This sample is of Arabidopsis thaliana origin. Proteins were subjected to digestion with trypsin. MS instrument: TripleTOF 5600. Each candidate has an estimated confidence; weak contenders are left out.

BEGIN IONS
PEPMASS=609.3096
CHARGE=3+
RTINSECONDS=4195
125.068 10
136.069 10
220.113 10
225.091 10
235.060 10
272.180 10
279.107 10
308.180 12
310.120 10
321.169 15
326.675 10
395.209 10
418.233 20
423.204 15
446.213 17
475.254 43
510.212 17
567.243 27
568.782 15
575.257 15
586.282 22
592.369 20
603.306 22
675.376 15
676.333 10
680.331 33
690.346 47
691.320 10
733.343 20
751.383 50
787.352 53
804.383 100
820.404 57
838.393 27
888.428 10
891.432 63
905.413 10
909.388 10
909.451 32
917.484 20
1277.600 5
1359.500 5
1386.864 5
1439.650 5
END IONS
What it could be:
  N[Deamidated]GHLSGLASALNSQGPSSK - 98%
Modified residues: deamidation on N1
Monoisotopic mass: 1824.8966 Da
Intensity explained: 73%
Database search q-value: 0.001
Order taken from the database: N1-H3, S5-G6, P16-K19
Explained peaks:
y(4)	418.233
y(5)	475.254
y(6)	603.306
y(7)	690.346
y(8)	804.383
y(9)	917.484
b(3)	310.120
b(4)	423.204
b(6)	567.243
b(7)	680.331
b(8)	751.383
b(9)	838.393
b(10)	909.451
b(12) 2+	568.782
b(14) 2+	676.333
y(6)-NH3	586.282
y(8)-NH3	787.352
b(9)-H2O	820.404
b(10)-H2O	891.432
b(10)-H2O 2+	446.213
a(4)	395.209